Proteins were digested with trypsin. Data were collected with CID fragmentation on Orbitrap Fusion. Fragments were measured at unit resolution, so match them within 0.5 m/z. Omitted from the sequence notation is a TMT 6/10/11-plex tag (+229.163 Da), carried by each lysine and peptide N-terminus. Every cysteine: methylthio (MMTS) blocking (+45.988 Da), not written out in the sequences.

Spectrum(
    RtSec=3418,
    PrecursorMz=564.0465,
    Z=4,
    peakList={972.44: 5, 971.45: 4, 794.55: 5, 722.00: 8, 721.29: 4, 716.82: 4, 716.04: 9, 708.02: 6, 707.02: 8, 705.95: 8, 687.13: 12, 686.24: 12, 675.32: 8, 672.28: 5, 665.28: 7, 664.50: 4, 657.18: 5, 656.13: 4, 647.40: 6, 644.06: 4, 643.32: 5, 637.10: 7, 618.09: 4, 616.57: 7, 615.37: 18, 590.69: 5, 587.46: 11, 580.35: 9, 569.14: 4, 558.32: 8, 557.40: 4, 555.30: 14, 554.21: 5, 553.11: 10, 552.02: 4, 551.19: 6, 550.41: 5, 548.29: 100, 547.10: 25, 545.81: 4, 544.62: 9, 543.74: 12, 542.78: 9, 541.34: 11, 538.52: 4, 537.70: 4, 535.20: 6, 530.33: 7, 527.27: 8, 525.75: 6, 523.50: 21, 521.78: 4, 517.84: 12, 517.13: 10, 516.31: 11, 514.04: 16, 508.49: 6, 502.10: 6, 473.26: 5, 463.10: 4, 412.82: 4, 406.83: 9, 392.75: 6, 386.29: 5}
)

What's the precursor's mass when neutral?
(m/z − 1.00728) × 4 = 2252.157 Da.

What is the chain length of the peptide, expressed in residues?
Number of residues: 19.

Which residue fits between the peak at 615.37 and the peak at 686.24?
Here the gap is 70.87, a match for alanine (A) with its residue mass of 71.04.

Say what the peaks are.
516.31 is y5, 615.37 is y6 +V, 686.24 is y7 +A, 527.27 is y15+++, 675.32 is b4, 406.83 is b5++ +H, 587.46 is b8++ +LCV, 716.04 is b11++ +IGS, 523.50 is b12+++ +H, 547.10 is b13+++ +A, 580.35 is b14+++ +V, 707.02 is b11-H2O++, 616.57 is y6 M+1

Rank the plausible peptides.
INM(ox)AHLCVIGSHAVNGVAR (very high)